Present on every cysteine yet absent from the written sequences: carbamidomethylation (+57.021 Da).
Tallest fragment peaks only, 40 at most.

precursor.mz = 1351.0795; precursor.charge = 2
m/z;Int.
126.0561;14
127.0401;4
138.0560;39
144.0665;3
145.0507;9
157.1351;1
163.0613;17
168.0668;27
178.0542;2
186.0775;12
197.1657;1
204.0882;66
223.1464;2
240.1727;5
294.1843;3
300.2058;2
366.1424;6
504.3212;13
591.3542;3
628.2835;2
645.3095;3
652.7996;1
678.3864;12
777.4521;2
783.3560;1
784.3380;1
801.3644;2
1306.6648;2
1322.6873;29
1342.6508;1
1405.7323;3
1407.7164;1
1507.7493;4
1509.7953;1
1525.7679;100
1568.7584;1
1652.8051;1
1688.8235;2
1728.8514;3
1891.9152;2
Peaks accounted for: 1525.77 Y1; 204.09 oxonium HexNAc; 138.06 oxonium HexNAc fragment; 1322.69 Y0; 168.07 oxonium HexNAc-2H2O; 504.32 y4; 186.08 oxonium HexNAc-H2O; 678.39 y6; 366.14 oxonium HexHexNAc; 645.31 b6; 591.35 y5; 144.07 oxonium HexNAc fragment; 1728.85 Y2; 294.18 y2; 777.45 y7; 628.28 b6-NH3; 801.36 b8-H2O; 157.14 a2
Sequences that fit:
1) ALSCN(+1378.48)VSSPIFK (0.90)
Mods: an N-glycan of composition HexNAc2Hex6 on N5 | Elemental formula: C110H181N17O58S | Monoisotopic mass: 2700.1457 Da | Mass error: -0.5 ppm | Bonds covered: 5 of 11

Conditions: This one is from Homo sapiens. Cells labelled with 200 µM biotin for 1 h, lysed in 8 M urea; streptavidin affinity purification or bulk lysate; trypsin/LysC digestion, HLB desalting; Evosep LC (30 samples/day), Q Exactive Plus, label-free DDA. Experimental condition: strain: Jurkat clone E6-1; material: cells; medium: RPMI-1640 with 10% FBS. The protease here was trypsin. Note that fragments of known charge are reported as if singly charged.